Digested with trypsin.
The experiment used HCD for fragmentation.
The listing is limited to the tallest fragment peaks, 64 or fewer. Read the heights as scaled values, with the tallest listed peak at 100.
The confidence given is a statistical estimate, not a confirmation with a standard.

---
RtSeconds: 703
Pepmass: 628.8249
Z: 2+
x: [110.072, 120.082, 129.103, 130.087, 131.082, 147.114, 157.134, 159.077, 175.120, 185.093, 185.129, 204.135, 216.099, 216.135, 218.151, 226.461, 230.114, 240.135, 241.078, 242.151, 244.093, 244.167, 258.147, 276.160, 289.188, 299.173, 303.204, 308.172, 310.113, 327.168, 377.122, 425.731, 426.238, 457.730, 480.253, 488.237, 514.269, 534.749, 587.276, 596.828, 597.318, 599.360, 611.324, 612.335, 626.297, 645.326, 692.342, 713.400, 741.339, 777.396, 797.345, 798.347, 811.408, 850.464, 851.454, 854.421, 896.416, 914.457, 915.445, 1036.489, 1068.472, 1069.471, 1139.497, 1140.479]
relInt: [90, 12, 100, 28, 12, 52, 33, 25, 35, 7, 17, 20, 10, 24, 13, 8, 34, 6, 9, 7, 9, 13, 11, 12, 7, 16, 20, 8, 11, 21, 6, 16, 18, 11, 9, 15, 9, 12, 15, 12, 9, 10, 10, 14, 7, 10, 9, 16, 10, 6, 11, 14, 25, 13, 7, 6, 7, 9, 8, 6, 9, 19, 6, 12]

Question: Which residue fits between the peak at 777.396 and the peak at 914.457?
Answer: The gap amounts to 137.061; the matching residue is histidine (H) at residue mass 137.059.

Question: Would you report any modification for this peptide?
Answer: The answer is yes: oxidation on M6.

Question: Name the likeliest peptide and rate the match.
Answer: SAALHM[Oxidation]NINAAK
Match confidence: very strong

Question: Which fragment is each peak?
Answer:
ion	m/z
imm. H	110.072
y1-H2O+	129.103
y1-NH3+	130.087
a2+	131.082
y1+	147.114
b2+	159.077
y2+	218.151
b3+	230.114
y3+	289.188
int INA	299.173
y8-CH4SO++	425.731
y8++	457.730
b5+	480.253
y9++	514.269
precursor-CH4SO++	596.828
y7-CH4SO+	713.400
b7+	741.339
y7+	777.396
b8+	854.421
y8+	914.457

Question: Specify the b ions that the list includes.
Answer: b2, b3, b5, b7 and b8.